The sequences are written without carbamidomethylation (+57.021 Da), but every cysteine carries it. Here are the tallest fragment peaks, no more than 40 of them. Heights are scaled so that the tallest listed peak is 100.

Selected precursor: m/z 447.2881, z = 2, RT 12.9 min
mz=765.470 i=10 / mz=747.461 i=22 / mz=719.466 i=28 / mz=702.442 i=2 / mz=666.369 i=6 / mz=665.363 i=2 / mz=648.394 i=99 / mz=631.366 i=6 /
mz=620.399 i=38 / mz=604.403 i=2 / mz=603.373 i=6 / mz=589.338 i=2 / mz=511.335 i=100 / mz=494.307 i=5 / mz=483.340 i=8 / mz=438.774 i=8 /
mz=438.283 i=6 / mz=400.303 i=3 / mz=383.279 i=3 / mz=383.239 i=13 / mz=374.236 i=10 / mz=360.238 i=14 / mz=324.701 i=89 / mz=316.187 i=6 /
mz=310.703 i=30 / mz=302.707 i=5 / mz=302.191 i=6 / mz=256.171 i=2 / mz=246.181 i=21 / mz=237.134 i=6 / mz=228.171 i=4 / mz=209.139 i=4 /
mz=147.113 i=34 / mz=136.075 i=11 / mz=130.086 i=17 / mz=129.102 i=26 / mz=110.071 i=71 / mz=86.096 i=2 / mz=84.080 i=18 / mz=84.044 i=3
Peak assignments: imm Q-NH3 84.044 | imm K-NH3 84.080 | imm L/I 86.096 | imm H 110.071 | y1-H2O 129.102 | y1-NH3 130.086 | y1 147.113 | int HV-CO 209.139 | y2-H2O 228.171 | int HV 237.134 | y2 246.181 | b4(2+) 256.171 | b5-NH3(2+) 316.187 | b5(2+) 324.701 | b6(2+) 374.236 | y3 383.239 | b3 383.279 | p-H2O(2+) 438.283 | p-NH3(2+) 438.774 | a4 483.340 | b4-NH3 494.307 | b4 511.335 | a5 620.399 | b5-NH3 631.366 | b5 648.394 | a6 719.466 | b6 747.461
Candidates, best first:
1) RLLQHVK (good)
Chemical formula: C40H72N14O9; Monoisotopic mass: 892.5607 Da; Precursor mass error: +1.1 ppm; Intensity explained: 87%; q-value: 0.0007; Source protein: Microtubule-binding protein (TGME49_249990, A0A125YQ73); Residues: 596-602; Taxon: Toxoplasma gondii; Order taken from the database: R1-L3

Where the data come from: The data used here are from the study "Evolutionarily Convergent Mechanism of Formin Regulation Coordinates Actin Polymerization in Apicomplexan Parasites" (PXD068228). Material from Toxoplasma gondii ME49 was analysed. Sample details: strain: ME49; extract: in-gel tryptic digest. Digestion protease: trypsin. MS/MS acquired on Orbitrap Eclipse.